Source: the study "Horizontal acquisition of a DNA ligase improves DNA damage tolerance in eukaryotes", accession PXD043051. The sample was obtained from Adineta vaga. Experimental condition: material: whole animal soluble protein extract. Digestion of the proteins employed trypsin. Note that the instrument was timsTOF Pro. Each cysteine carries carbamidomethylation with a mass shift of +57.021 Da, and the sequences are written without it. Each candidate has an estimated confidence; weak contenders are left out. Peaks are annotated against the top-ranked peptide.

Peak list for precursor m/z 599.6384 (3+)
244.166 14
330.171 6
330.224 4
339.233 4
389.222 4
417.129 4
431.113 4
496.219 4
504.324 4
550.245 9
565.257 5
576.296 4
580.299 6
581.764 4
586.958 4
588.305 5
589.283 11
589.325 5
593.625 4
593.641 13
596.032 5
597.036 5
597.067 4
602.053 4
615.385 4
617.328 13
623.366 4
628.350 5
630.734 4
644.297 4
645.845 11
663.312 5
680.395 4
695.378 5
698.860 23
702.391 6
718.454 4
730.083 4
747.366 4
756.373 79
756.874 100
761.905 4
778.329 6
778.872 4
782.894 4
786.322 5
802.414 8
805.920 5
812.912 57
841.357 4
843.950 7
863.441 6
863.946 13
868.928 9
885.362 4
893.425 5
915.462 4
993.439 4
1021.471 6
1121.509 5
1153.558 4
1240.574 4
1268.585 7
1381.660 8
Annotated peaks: y2 +PK 244.166 | y4 +FL 504.324 | y10++ 617.328 | y11++ +Y 698.860 | y12++ +D 756.373 | y13++ +I 812.912 | y14++ +T 863.441 | y12-H2O++ 747.366 | precursor-H2O+++ 593.641 | y12++ isotope 756.874
Assignment: ATIDYIRDDETFLPK (prob. 0.99)
Mods: none
Cleavages seen: 7 of 14
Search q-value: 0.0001
Residues the ladder does not order: I6-T11, F12-L13, P14-K15